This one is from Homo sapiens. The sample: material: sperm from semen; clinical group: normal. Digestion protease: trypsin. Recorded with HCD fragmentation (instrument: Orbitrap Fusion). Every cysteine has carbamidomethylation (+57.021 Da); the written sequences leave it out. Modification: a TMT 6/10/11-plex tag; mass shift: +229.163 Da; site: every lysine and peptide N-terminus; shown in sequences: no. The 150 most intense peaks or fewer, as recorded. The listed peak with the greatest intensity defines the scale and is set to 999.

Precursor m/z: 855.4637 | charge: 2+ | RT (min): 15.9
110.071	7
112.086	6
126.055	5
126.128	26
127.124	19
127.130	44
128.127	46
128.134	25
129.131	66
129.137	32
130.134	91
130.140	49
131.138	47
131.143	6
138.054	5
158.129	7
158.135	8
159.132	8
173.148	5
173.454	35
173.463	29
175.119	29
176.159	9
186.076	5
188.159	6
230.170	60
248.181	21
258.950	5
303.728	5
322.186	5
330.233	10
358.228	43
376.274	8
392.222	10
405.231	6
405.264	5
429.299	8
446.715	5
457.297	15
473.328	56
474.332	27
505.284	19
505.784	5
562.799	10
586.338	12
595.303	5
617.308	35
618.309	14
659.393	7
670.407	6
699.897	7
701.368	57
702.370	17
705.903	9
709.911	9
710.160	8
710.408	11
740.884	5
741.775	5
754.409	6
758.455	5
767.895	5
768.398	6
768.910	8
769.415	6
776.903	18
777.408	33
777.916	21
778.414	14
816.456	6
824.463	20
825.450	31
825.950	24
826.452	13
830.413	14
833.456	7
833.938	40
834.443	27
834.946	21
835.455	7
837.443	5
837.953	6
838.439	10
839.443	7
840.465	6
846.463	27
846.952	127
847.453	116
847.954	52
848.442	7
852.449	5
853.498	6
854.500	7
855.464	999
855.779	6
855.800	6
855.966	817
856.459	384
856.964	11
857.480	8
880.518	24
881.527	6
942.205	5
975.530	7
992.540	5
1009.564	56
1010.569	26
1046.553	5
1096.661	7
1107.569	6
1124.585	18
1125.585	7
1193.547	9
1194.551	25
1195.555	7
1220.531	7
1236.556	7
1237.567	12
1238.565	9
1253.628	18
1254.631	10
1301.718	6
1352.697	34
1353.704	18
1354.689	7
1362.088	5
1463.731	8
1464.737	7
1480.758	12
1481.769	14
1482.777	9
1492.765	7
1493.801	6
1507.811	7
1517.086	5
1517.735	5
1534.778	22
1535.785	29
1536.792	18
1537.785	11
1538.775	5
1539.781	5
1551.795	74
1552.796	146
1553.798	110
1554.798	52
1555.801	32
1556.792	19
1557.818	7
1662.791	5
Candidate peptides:
  QVEDEKNSFR (0.99)
Chemical formula: C68[13C]8H122N18[15N]2O24
Theoretical neutral mass: 1708.9150 Da
Precursor error: -1.3 ppm
Explained intensity: 70%
Cleavages seen: 8 of 9
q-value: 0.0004
Measured neutral mass: 1708.913 Da
Order taken from the database: K6-N7
Peak assignments: precursor 2+ 855.464; precursor 2+ iso1 855.966; precursor 2+ iso2 856.459; precursor-NH3 2+ 846.952; precursor-NH3 2+ iso1 847.453; reporter ion 130.134; reporter ion 129.131; tag ion 230.170; b4 701.368; y6 1009.564; precursor-NH3 2+ iso2 847.954; reporter ion 130.140; reporter ion 131.138; reporter ion 128.127; reporter ion 127.130; b1 358.228; y9 1352.697; reporter ion 129.137; y1 175.119; precursor-H2O 2+ 846.463; y6 iso1 1010.569; reporter ion 126.128; reporter ion 128.134; y5 880.518; reporter ion 127.124; y6 2+ 505.284; y7 1124.585; y9 iso1 1353.704; y8 1253.628; b4 iso1 702.370; b2 457.297; b5 830.413; b3 586.338; precursor 2+ iso3 856.964; y7 2+ 562.799; y8 iso1 1254.631; a1 330.233; a2 429.299; y7 iso1 1125.585; b9 2+ 768.398; reporter ion 131.143; b7 1301.718; y7-NH3 1107.569; y5 iso1 881.527; Imm-R-NH3 112.086; y6-NH3 992.540; y6 2+ iso1 505.784; y2 322.186